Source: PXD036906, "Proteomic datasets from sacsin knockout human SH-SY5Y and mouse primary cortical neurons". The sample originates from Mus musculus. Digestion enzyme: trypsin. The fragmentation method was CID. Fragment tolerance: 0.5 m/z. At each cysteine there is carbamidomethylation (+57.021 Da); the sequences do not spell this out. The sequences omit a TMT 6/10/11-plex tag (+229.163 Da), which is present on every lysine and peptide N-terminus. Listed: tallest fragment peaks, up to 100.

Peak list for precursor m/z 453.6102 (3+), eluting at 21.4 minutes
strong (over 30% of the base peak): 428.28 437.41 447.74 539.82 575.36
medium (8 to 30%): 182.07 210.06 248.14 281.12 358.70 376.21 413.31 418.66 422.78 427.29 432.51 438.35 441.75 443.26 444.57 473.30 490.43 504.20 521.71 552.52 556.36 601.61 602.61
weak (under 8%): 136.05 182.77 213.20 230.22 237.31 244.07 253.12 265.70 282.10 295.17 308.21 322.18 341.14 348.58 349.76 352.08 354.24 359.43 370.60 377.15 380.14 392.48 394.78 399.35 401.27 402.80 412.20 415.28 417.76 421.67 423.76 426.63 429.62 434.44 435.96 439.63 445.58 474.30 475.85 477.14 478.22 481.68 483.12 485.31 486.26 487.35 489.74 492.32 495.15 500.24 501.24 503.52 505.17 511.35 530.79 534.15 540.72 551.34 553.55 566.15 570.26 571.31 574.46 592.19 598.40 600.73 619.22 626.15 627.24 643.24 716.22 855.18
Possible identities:
1. RGSLPDQK - near certain
Modifications: only the fixed ones
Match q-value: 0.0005
From protein: F-box only protein 42 (Fbxo42, Q6PDJ6)
Organism: Mus musculus
Order taken from the database: R1-G2, S3-L4
What each peak is: 322.18 [b4++]; 358.70 [y4++]; 376.21 [y1]; 377.15 [y1 isotope]; 428.28 [b6++]; 443.26 [b2]; 447.74 [parent-H2O+++]; 492.32 [b7++]; 504.20 [y2]; 505.17 [y2 isotope]; 619.22 [y3]; 643.24 [b4]; 716.22 [y4]